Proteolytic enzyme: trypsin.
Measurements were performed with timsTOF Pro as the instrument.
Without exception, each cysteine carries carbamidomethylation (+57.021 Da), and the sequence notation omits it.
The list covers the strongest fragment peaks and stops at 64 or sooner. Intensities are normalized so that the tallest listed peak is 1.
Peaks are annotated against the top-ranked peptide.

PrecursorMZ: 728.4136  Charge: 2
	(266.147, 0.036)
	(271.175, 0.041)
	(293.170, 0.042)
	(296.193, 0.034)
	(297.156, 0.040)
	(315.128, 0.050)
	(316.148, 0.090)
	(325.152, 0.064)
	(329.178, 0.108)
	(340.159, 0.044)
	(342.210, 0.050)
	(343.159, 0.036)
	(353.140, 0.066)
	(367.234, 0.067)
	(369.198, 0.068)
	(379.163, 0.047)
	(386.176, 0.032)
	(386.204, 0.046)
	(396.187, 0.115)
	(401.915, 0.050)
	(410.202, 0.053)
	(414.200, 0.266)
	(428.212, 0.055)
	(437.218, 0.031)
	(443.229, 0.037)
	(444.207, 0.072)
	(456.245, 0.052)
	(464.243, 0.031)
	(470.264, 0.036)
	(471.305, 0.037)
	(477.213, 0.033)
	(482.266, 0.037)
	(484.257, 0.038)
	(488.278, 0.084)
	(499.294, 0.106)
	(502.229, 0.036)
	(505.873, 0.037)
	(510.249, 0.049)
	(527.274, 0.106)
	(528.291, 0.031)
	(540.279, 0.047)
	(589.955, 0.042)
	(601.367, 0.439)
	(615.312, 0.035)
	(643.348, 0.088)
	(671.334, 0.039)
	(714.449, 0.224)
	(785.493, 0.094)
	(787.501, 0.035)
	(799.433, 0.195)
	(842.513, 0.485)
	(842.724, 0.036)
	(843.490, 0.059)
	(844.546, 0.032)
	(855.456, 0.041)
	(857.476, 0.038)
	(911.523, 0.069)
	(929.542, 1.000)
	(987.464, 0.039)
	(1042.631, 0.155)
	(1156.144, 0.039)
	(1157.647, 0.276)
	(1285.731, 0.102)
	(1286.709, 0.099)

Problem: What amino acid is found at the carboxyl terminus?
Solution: R = arginine.

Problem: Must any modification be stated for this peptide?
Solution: None.

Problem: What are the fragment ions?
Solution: 488.278 = y4, 601.367 = y5 +L, 714.449 = y6 +L, 785.493 = y7 +A, 842.513 = y8 +G, 929.542 = y9 +S, 1042.631 = y10 +I, 1157.647 = y11 +D, 1285.731 = y13 +GA, 643.348 = y13 2+, 414.200 = b5, 527.274 = b6 +I, 671.334 = b8 +SG, 855.456 = b10 +AL, 342.210 = y3-NH3, 470.264 = y4-H2O, 911.523 = y9-H2O, 396.187 = b5-H2O, 386.204 = a5, 316.148 = int(DIS), 343.159 = int(VGAD)

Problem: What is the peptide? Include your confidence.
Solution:
1. AVGADISGALLELAR, almost certain

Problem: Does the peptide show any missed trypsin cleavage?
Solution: Missed cleavages: none.

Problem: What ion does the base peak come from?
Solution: For m/z 929.542, the assignment is y9: the last 9 residues (SGALLELAR), charge 1+.

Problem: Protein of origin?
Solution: Methyltransferase (CCNA_03610, A0A0H3CDJ7), residues 73 to 87.

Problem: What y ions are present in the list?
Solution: y4, y5, y6, y7, y8, y9, y10, y11 and y13.